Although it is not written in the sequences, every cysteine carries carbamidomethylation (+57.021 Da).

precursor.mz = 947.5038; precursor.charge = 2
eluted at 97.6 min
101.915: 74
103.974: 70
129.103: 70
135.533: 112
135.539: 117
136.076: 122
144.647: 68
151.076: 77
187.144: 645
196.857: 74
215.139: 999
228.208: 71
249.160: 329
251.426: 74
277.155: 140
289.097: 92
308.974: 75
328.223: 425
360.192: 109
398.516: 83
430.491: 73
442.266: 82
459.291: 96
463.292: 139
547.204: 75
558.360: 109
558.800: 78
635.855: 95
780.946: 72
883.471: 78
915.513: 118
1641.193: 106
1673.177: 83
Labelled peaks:
215.139  b2
187.144  a2
328.223  b3
249.160  int. LY-CO
277.155  int. LY
136.076  imm. Y
915.513  y8
558.360  y5
459.291  y4
289.097  int. CQ
442.266  y4-NH3
129.103  y1-H2O
Candidates, best first: {"TLLYLCQSLEDVQLAK": "good"}
Mods: only the fixed ones; Share of listed intensity explained: 64%; Backbone bonds with an ion: 5 of 15; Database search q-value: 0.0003; Protein match: Pentatricopeptide repeat-containing protein 2, mitochondrial (Ptcd2, Q8R3K3); Position in protein: 90-105; Protein's organism: Mus musculus; Observed mass: 1892.993 Da; Residues whose order the peaks leave open: T1-L2, Y4-S8, L9-D11, Q13-K16

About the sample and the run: The sample is from Mus musculus. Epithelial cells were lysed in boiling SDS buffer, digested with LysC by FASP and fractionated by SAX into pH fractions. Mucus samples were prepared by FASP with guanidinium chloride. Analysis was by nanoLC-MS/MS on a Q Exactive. Recorded for this sample: fraction: SAX fraction pH 3. Fragmented by HCD.